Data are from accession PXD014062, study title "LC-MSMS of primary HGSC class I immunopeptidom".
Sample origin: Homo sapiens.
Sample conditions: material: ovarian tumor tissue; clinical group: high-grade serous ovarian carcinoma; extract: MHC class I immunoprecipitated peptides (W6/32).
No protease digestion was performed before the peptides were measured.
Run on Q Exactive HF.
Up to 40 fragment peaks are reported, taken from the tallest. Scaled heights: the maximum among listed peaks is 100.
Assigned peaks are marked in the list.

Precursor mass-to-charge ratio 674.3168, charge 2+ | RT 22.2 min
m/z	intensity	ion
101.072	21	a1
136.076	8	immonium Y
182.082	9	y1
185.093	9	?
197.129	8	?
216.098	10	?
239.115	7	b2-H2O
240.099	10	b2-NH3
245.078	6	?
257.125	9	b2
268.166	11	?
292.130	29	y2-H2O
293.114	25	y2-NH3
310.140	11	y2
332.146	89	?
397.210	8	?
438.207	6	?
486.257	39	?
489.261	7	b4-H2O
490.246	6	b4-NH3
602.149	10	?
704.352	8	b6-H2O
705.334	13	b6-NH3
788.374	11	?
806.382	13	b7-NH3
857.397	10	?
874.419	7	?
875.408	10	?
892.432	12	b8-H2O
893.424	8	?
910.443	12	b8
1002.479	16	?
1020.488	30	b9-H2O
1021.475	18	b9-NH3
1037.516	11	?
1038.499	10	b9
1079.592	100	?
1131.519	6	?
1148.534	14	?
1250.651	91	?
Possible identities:
#1 QQIHSQTSQQY (high)
Modified residues: none | Chemical formula: C56H86N18O21 | Monoisotopic mass: 1346.6215 Da | Precursor error: -1.8 ppm | Cleavages seen: 4 of 10 | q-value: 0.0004 | Protein match: Desmoplakin (DSP, P15924) | Protein positions: 836-846 | Measured neutral mass: 1346.619 Da